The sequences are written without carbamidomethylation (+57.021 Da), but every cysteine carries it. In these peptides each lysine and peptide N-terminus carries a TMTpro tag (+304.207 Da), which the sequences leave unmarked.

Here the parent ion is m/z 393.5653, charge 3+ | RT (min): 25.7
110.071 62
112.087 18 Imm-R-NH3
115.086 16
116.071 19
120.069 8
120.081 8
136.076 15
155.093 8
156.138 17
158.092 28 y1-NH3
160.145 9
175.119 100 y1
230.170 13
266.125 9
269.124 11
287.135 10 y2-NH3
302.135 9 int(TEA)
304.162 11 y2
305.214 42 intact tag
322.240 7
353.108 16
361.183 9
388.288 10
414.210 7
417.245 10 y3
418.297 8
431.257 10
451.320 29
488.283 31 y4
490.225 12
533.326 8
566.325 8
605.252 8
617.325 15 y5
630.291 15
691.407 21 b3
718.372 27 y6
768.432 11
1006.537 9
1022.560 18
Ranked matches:
- RTEAIER (prob. 90%)
- RTEALER (prob. 5%)
Mass error: +0.1 ppm
Share of listed intensity explained: 46%
Bond coverage: 6 of 6
Stretches of unproven order: none

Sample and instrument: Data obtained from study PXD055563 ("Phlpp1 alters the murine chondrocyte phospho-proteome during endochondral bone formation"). Sample: Mus musculus. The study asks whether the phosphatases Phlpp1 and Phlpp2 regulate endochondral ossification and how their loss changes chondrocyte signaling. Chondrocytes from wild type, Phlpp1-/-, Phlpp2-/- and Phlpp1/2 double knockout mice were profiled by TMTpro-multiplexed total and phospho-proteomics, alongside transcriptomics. Experimental condition: material: chondrocytes; extract: total protein (unenriched); fraction: 04. Digestion was done with trypsin. Data were collected on Orbitrap Fusion Lumos.